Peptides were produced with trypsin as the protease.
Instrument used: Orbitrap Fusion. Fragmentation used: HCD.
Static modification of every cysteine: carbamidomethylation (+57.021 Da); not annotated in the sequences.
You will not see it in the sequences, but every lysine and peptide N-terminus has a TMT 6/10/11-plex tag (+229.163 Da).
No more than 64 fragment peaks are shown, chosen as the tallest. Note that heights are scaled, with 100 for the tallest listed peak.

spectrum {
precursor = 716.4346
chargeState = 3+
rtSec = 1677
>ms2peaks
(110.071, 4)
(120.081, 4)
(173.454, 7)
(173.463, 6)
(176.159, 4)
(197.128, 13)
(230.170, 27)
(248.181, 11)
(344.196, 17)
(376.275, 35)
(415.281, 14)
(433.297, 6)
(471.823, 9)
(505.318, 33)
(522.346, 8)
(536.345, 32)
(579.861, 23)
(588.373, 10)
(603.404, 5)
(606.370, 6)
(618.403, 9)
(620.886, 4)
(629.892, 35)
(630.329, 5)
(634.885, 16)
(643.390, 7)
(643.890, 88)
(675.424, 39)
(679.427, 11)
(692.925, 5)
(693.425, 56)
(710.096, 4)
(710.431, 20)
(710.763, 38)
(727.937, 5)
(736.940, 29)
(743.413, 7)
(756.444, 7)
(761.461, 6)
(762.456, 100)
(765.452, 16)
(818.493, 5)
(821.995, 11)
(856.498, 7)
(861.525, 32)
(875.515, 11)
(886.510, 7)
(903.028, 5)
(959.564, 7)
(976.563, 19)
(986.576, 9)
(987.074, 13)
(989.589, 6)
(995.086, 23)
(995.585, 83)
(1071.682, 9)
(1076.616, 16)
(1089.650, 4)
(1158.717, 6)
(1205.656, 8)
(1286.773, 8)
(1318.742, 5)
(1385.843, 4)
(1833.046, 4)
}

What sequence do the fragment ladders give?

The precursor at m/z 716.4346 with charge 3+ has a neutral mass of 2146.282 Da.

With water plus a proton (19.018) as the starting point, the y ladder from the C-terminus reads:
y1 376.275: +357.257 = K(+229.16)
y2 505.318: +129.043 = E
y3 618.403: +113.085 = L/I
y4 675.424: +57.021 = G
y5 762.456: +87.032 = S
y6 861.525: +99.069 = V
y7 989.589: +128.064 = Q
y8 1076.616: +87.027 = S
y9 1205.656: +129.040 = E
y10 1318.742: +113.086 = L/I
Between the last y ion and the whole peptide (MH+): 828.55 = a gap of unknown composition

b series, read from the N-terminus, starting from a proton (1.007):
b? 1071.682: +1070.675 = a gap of unknown composition
b? 1158.717: +87.035 = S
b? 1286.773: +128.056 = Q
b? 1385.843: +99.070 = V

That gives <828.55>LESQVSGLEK; these steps do not settle the rest. Mass does not tell L from I, so L stands for either.

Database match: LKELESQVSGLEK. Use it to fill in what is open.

The gap of 828.55 is (+229.16)-LK(+229.16)E, calculated 828.547.
Whole peptide: calculated 2146.282 Da, measured 2146.282.

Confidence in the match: 99%
Ions assigned:
  376.275 y1
  505.318 y2
  618.403 y3
  675.424 y4
  762.456 y5
  861.525 y6
  989.589 y7
  1076.616 y8
  1205.656 y9
  1318.742 y10
  903.028 y12++
  415.281 b3++
  471.823 b4++
  1071.682 b5
  536.345 b5++
  1158.717 b6
  579.861 b6++
  1286.773 b7
  643.890 b7++
  1385.843 b8
  693.425 b8++
  736.940 b9++
  765.452 b10++
  821.995 b11++
  886.510 b12++
  634.885 b7-H2O++
  727.937 b9-H2O++
  756.444 b10-H2O++
  710.431 prec-H2O+++
  710.763 prec-NH3+++
  230.170 tag ion